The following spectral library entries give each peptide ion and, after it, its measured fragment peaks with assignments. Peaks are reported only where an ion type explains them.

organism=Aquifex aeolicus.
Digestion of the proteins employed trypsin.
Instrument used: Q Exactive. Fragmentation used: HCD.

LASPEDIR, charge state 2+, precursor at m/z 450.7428
157.10  11.2 [internal-SP-CO]
157.13  55.4 [a2]
159.08  9.2 [internal-AS]
167.08  4.3 [internal-SP-H2O]
175.12  29.9 [y1]
185.09  6.9 [internal-SP]
185.13  61.2 [b2]
199.11  3.2 [internal-PE-CO]
201.12  12.9 [internal-DI-CO]
227.10  6.1 [internal-PE]
229.12  3.8 [internal-DI]
245.08  4.1 [internal-ED]
271.18  3.4 [y2-NH3]
272.16  11.7 [b3]
288.20  96.9 [y2]
315.17  76.0 [y5^2+]
342.13  10.5 [internal-PED]
349.68  17.4 [y6-H2O^2+]
358.68  20.1 [y6^2+]
385.20  4.2 [y7-H2O^2+]
403.23  15.9 [y3]
429.16  5.8 [internal-SPED]
514.26  3.2 [y4-H2O]
532.27  25.2 [y4]
629.33  75.2 [y5]
698.35  3.5 [y6-H2O]
699.33  3.5 [y6-NH3]
716.36  100.0 [y6]
769.39  5.4 [y7-H2O]
787.39  42.3 [y7]
ID confidence: secure